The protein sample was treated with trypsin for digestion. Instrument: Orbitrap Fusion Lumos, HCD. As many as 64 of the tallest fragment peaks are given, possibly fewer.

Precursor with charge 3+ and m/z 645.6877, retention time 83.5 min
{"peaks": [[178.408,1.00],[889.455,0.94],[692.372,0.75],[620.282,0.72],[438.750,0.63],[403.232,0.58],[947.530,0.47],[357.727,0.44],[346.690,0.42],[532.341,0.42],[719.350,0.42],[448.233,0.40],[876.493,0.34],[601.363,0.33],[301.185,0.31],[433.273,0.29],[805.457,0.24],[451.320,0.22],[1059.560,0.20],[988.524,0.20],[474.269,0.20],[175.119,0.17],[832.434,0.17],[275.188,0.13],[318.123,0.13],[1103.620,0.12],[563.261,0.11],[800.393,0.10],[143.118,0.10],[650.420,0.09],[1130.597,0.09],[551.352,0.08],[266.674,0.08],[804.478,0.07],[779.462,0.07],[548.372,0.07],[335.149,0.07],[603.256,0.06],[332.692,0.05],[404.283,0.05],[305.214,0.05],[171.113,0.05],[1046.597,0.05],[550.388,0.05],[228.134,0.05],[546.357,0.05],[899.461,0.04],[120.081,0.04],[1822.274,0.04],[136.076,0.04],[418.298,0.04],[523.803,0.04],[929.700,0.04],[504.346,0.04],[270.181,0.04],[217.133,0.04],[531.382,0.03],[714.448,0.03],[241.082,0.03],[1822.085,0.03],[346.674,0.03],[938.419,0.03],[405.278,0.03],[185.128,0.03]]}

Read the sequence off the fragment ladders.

Precursor m/z 645.6877, charge 3+, neutral mass 1934.041 Da.

y series, reading in from the C-terminus, initial value water plus a proton (19.018):
y1 175.119: +156.101 = R
y2 335.149: +160.030 = C(+57.02)
y3 448.233: +113.084 = L/I
y4 563.261: +115.028 = D
y5 620.282: +57.021 = G
y6 719.350: +99.068 = V
y7 832.434: +113.084 = L/I
y8 889.455: +57.021 = G
y9 988.524: +99.069 = V
y10 1059.560: +71.036 = A
y11 1130.597: +71.037 = A
Gap from the last y ion to MH+: 804.45 = unidentified residues

Series: b; read from: N-terminus; start: a proton (1.007):
b1 433.273: +432.266 = Q with the terminal +304.21
b2 532.341: +99.068 = V
b3 692.372: +160.031 = C(+57.02)
b4 805.457: +113.085 = L/I
b5 876.493: +71.036 = A
b6 947.530: +71.037 = A
b7 1046.597: +99.067 = V
b8 1103.620: +57.023 = G

The peptide in the match is (tmtpro)-QVC(cam)LAAVGLVGDLC(cam)R, at 1934.040 Da by calculation. The steps do not tell L from I, so the letters chosen there are not shown by the ladders.

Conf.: almost certain
Annotated peaks: 143.118 [internal AV-CO]; 171.113 [internal AV]; 175.119 [y1]; 185.128 [internal LA]; 228.134 [internal AVG]; 270.181 [internal VGL]; 305.214 [intact tag]; 318.123 [y2-NH3]; 335.149 [y2]; 405.278 [a1]; 433.273 [b1]; 448.233 [y3]; 504.346 [a2]; 532.341 [b2]; 563.261 [y4]; 603.256 [y5-NH3]; 620.282 [y5]; 692.372 [b3]; 719.350 [y6]; 805.457 [b4]; 832.434 [y7]; 876.493 [b5]; 889.455 [y8]; 947.530 [b6]; 988.524 [y9]; 1046.597 [b7]; 1059.560 [y10]; 1103.620 [b8]; 1130.597 [y11]